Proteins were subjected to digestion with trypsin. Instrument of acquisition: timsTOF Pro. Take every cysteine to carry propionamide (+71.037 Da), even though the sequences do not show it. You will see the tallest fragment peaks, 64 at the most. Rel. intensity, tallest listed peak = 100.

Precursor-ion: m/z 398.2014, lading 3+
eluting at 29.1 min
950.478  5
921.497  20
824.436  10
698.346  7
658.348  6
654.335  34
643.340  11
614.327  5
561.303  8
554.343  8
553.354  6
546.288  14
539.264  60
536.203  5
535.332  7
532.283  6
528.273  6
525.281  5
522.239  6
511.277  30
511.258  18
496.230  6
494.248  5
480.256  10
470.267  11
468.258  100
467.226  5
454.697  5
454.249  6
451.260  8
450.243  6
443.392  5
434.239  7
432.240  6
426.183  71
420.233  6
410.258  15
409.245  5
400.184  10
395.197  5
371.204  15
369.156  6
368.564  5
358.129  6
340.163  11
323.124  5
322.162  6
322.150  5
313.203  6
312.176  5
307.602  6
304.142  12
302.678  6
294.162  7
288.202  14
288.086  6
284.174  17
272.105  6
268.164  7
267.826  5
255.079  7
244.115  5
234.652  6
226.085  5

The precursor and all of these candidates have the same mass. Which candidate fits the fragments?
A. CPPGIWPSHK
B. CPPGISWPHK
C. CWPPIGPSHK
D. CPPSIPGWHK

Option A.

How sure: confident
Fragment annotation: 244.115 is a2; 268.164 is PGI internal; 272.105 is b2; 284.174 is y2; 304.142 is PSH-H2O internal; 322.150 is PSH internal; 369.156 is b3; 371.204 is y3; 426.183 is b4; 450.243 is y4-H2O; 468.258 is y4; 539.264 is b5; 654.335 is y5; 824.436 is y7; 921.497 is y8